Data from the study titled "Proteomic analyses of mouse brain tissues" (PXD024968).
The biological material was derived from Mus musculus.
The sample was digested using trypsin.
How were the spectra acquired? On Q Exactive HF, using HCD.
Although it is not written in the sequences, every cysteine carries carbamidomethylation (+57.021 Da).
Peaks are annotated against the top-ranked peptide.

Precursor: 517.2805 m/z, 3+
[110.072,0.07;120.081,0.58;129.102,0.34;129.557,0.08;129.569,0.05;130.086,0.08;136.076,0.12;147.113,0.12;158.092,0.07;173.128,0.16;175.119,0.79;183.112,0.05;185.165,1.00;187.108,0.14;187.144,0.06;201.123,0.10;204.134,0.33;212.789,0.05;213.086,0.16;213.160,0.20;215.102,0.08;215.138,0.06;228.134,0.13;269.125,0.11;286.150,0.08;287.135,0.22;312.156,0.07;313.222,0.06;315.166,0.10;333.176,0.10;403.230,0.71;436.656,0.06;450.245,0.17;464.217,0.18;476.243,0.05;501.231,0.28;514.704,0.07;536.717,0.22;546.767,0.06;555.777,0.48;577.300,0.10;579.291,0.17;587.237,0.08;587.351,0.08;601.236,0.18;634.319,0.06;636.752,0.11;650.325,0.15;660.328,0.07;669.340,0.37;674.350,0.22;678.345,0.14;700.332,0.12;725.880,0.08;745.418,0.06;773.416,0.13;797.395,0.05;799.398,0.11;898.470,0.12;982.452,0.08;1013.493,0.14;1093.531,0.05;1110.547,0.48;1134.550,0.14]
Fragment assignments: 147.11 = y1 +K, 204.13 = y2 +G, 333.18 = y3 +E, 464.22 = y4 +M, 577.30 = y5 +I, 678.35 = y6 +T, 1013.49 = y9 +D(na)VV, 1110.55 = y10 +P, 555.78 = y10^2, 669.34 = y13^2 +GGL, 725.88 = y14^2 +I, 213.16 = b2 +VI, 674.35 = b7, 773.42 = b8 +V, 129.10 = y1-18, 130.09 = y1-17, 187.11 = y2-17, 315.17 = y3-18, 546.77 = y10-18^2, 185.17 = a2, 745.42 = a8, 173.13 = int. VT-28, 183.11 = int. VT-18, 187.14 = int. TI-28, 201.12 = int. VT, 215.14 = int. TI, 228.13 = int. IGG
Peptide call: VIGGLPDVVTIMEGK with a sodium ion in place of a proton (+21.982 Da); the site is not settled - probable, 90%
Organism: Mus musculus; Observed mass: 1548.820 Da